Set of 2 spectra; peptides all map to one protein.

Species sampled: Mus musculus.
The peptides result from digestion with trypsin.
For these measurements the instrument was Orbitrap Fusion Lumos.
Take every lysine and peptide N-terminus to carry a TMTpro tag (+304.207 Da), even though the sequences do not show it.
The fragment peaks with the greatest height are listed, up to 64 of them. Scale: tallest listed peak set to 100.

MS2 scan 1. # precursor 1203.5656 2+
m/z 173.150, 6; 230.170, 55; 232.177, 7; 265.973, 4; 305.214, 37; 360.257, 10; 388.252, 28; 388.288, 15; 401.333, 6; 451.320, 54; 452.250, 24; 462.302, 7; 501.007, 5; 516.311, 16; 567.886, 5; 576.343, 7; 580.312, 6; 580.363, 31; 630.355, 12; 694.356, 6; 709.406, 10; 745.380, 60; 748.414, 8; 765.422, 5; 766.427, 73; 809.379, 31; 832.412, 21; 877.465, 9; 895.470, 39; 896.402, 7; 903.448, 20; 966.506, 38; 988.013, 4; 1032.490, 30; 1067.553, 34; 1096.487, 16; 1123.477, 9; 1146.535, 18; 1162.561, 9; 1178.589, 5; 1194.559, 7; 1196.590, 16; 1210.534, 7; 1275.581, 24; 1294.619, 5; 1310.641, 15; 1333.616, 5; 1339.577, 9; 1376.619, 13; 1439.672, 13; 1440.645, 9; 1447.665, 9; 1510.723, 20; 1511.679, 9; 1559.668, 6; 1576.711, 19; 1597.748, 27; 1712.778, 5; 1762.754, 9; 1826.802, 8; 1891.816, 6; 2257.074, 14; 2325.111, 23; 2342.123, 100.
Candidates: {"M(ox)QNDSAENETAEGEEK": "99%"}
Interpreted peaks:
m/z 173.150, 6 "?"; 230.170, 55 "?"; 232.177, 7 "?"; 265.973, 4 "?"; 305.214, 37 "intact tag"; 360.257, 10 "?"; 388.252, 28 "?"; 388.288, 15 "?"; 401.333, 6 "?"; 451.320, 54 "y1"; 452.250, 24 "b1"; 462.302, 7 "?"; 501.007, 5 "?"; 516.311, 16 "b2-CH4SO"; 567.886, 5 "?"; 576.343, 7 "?"; 580.312, 6 "b2"; 580.363, 31 "y2"; 630.355, 12 "b3-CH4SO"; 694.356, 6 "b3"; 709.406, 10 "y3"; 745.380, 60 "b4-CH4SO"; 748.414, 8 "y4-H2O"; 765.422, 5 "?"; 766.427, 73 "y4"; 809.379, 31 "b4"; 832.412, 21 "b5-CH4SO"; 877.465, 9 "y5-H2O"; 895.470, 39 "y5"; 896.402, 7 "b5"; 903.448, 20 "b6-CH4SO"; 966.506, 38 "y6"; 988.013, 4 "?"; 1032.490, 30 "b7-CH4SO"; 1067.553, 34 "y7"; 1096.487, 16 "b7"; 1123.477, 9 "?"; 1146.535, 18 "b8-CH4SO"; 1162.561, 9 "?"; 1178.589, 5 "y8-H2O"; 1194.559, 7 "p-H2O++"; 1196.590, 16 "y8"; 1210.534, 7 "b8"; 1275.581, 24 "b9-CH4SO"; 1294.619, 5 "?"; 1310.641, 15 "y9"; 1333.616, 5 "?"; 1339.577, 9 "b9"; 1376.619, 13 "b10-CH4SO"; 1439.672, 13 "y10"; 1440.645, 9 "?"; 1447.665, 9 "b11-CH4SO"; 1510.723, 20 "y11"; 1511.679, 9 "?"; 1559.668, 6 "?"; 1576.711, 19 "b12-CH4SO"; 1597.748, 27 "y12"; 1712.778, 5 "y13"; 1762.754, 9 "?"; 1826.802, 8 "?"; 1891.816, 6 "b15-CH4SO"; 2257.074, 14 "?"; 2325.111, 23 "?"; 2342.123, 100 "?".

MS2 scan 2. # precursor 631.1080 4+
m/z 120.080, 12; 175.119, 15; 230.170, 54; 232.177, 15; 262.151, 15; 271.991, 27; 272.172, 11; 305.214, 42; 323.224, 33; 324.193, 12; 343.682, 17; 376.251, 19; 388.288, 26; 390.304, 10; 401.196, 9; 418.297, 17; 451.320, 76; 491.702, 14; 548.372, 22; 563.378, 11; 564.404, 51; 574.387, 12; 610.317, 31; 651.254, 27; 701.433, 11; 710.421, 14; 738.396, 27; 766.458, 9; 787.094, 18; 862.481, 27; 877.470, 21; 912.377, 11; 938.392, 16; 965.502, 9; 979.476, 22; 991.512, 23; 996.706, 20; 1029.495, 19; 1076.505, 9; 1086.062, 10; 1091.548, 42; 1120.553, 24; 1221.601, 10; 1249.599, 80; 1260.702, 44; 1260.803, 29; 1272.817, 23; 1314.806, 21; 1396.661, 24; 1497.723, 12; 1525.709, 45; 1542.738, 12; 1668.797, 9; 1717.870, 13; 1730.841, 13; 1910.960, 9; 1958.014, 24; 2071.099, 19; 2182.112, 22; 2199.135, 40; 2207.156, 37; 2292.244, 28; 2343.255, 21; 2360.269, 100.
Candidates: {"RGETENEEFEKLK": "99%"}
Interpreted peaks:
m/z 120.080, 12 "imm F"; 175.119, 15 "?"; 230.170, 54 "?"; 232.177, 15 "?"; 262.151, 15 "?"; 271.991, 27 "?"; 272.172, 11 "?"; 305.214, 42 "intact tag"; 323.224, 33 "?"; 324.193, 12 "b3++"; 343.682, 17 "?"; 376.251, 19 "?"; 388.288, 26 "?"; 390.304, 10 "?"; 401.196, 9 "?"; 418.297, 17 "?"; 451.320, 76 "y1"; 491.702, 14 "?"; 548.372, 22 "?"; 563.378, 11 "y4++"; 564.404, 51 "y2"; 574.387, 12 "?"; 610.317, 31 "?"; 651.254, 27 "?"; 701.433, 11 "y6++"; 710.421, 14 "?"; 738.396, 27 "?"; 766.458, 9 "?"; 787.094, 18 "?"; 862.481, 27 "?"; 877.470, 21 "b5"; 912.377, 11 "?"; 938.392, 16 "?"; 965.502, 9 "?"; 979.476, 22 "?"; 991.512, 23 "b6"; 996.706, 20 "y3"; 1029.495, 19 "?"; 1076.505, 9 "?"; 1086.062, 10 "?"; 1091.548, 42 "?"; 1120.553, 24 "b7"; 1221.601, 10 "a8"; 1249.599, 80 "b8"; 1260.702, 44 "?"; 1260.803, 29 "?"; 1272.817, 23 "y5"; 1314.806, 21 "?"; 1396.661, 24 "b9"; 1497.723, 12 "a10"; 1525.709, 45 "b10"; 1542.738, 12 "?"; 1668.797, 9 "?"; 1717.870, 13 "?"; 1730.841, 13 "?"; 1910.960, 9 "?"; 1958.014, 24 "b11"; 2071.099, 19 "b12"; 2182.112, 22 "?"; 2199.135, 40 "?"; 2207.156, 37 "?"; 2292.244, 28 "?"; 2343.255, 21 "?"; 2360.269, 100 "?".

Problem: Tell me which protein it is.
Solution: Caldesmon 1 (Cald1, E9QA15).

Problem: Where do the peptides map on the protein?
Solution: MQNDSAENETAEGEEK (137-152), RGETENEEFEKLK (519-531).

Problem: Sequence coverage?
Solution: 29 of 768 residues, which is 4%.